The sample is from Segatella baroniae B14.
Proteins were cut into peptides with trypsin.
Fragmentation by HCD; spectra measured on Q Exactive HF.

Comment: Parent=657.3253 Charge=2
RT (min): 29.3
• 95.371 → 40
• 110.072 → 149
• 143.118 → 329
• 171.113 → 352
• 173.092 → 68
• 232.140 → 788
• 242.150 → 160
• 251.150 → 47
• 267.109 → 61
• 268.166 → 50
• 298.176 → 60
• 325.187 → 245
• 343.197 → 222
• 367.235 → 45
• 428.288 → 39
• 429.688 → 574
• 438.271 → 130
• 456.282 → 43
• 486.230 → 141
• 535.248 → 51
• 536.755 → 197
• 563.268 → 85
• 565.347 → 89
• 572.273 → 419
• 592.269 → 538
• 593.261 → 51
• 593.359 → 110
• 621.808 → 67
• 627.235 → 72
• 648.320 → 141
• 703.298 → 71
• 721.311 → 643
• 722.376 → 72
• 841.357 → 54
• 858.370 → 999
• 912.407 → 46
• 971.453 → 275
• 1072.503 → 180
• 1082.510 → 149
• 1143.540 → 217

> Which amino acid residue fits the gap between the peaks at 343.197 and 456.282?
The two peaks differ by 113.085; this matches leucine or isoleucine (L/I), residue mass 113.084.

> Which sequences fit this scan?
{"AVATLHEGSTDGR": "confident, 99%"}

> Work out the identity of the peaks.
[(232.140, "y2"), (535.248, "y5"), (592.269, "y6"), (721.311, "y7"), (858.370, "y8"), (429.688, "y8(2+)"), (971.453, "y9"), (486.230, "y9(2+)"), (1072.503, "y10"), (536.755, "y10(2+)"), (1143.540, "y11"), (572.273, "y11(2+)"), (621.808, "y12(2+)"), (171.113, "b2"), (242.150, "b3"), (343.197, "b4"), (456.282, "b5"), (722.376, "b7"), (1082.510, "b11"), (703.298, "y7-H2O"), (563.268, "y11-H2O(2+)"), (325.187, "b4-H2O"), (438.271, "b5-H2O"), (143.118, "a2"), (428.288, "a5"), (648.320, "parent-H2O(2+)"), (173.092, "internal AT"), (251.150, "internal LH"), (267.109, "internal HE"), (110.072, "immonium H")]

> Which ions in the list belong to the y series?
y2, y5, y6, y7, y8, y9, y10, y11 and y12.

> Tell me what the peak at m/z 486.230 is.
Peak m/z 486.230 -> y9(2+): the last 9 residues (LHEGSTDGR), charge 2+.